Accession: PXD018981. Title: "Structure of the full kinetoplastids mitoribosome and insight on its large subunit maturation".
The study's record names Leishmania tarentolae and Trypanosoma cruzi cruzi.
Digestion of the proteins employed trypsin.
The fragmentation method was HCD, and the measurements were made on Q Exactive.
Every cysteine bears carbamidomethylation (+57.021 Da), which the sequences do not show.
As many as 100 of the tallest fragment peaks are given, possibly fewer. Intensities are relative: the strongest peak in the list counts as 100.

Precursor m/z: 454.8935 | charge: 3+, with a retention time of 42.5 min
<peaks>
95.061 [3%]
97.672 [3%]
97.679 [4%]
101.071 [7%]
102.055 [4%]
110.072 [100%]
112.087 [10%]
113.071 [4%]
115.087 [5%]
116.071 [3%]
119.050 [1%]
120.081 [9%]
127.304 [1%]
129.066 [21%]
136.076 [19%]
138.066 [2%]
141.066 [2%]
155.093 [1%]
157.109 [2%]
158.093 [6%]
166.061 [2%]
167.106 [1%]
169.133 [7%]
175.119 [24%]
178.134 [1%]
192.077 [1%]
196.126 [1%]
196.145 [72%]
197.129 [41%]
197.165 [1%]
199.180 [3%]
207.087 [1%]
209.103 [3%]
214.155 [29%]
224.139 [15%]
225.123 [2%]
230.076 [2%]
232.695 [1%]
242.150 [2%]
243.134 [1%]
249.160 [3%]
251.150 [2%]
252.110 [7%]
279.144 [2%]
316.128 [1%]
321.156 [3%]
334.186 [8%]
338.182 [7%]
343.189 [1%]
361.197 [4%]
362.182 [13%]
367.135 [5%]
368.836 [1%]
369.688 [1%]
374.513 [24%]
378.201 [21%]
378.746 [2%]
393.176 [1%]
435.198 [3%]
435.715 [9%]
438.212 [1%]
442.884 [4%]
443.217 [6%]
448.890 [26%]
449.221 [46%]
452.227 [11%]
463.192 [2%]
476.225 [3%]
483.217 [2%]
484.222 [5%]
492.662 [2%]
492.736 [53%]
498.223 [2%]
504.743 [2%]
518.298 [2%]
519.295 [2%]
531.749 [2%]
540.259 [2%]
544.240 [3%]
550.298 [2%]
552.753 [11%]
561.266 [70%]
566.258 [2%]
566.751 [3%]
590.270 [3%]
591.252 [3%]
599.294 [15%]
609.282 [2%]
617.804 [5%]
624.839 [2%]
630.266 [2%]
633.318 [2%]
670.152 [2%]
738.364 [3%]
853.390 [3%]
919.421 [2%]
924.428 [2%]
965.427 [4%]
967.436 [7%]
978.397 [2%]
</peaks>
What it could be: {"QIHNDRFNYR": "99%"}
Modified residues: none
Formula: C59H87N21O17
Precursor mass error: -0.2 ppm
Share of listed intensity explained: 69%
Backbone bonds with an ion: 9 of 9
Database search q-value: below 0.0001
Residues the ladder does not order: none
Annotated peaks: 101.071 is a1, 110.072 is imm H, 112.087 is imm R-NH3, 120.081 is imm F, 136.076 is imm Y, 157.109 is y1-H2O, 158.093 is y1-NH3, 175.119 is y1, 214.155 is a2, 224.139 is b2-H2O, 225.123 is b2-NH3, 230.076 is int. ND, 242.150 is b2, 251.150 is int. IH, 252.110 is int. HN, 321.156 is y2-NH3, 338.182 is y2, 361.197 is b3-H2O, 362.182 is b3-NH3, 367.135 is int. HND, 369.688 is y5-NH3++, 374.513 is y8+++, 378.201 is y5++, 435.198 is y3-NH3, 435.715 is y6++, 448.890 is prec-H2O+++, 449.221 is prec-NH3+++, 452.227 is y3, 476.225 is b4-NH3, 484.222 is y7-NH3++, 492.736 is y7++, 552.753 is y8-NH3++, 561.266 is y8++, 590.270 is b5-H2O, 591.252 is b5-NH3, 599.294 is y4, 617.804 is y9++, 738.364 is y5-NH3, 853.390 is y6-NH3, 967.436 is y7-NH3